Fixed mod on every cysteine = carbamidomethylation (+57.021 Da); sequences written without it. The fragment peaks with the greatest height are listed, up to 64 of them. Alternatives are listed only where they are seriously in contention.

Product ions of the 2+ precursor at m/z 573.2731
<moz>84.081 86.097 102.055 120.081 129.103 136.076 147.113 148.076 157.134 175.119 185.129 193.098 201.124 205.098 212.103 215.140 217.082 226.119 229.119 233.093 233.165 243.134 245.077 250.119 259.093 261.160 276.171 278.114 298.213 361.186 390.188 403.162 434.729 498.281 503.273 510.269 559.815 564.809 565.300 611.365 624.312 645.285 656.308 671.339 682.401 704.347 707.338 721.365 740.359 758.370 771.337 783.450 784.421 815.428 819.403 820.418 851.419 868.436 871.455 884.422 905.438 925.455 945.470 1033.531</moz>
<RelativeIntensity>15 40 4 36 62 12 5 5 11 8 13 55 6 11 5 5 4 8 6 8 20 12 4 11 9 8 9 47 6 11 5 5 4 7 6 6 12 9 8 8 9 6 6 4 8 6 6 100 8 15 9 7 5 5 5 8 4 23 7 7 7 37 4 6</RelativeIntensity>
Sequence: unidentified
Neutral mass: 1144.532 Da

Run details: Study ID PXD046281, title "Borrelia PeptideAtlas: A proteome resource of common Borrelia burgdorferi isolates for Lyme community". Sample origin: Borreliella burgdorferi. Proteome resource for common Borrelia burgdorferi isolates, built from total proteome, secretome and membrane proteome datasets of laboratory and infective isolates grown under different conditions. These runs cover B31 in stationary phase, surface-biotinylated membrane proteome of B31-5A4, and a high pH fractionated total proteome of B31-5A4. Sample conditions: run type: fraction series; strain: B31-5A4; extract: total proteome, high pH reversed-phase fractionation; fraction: fraction 9.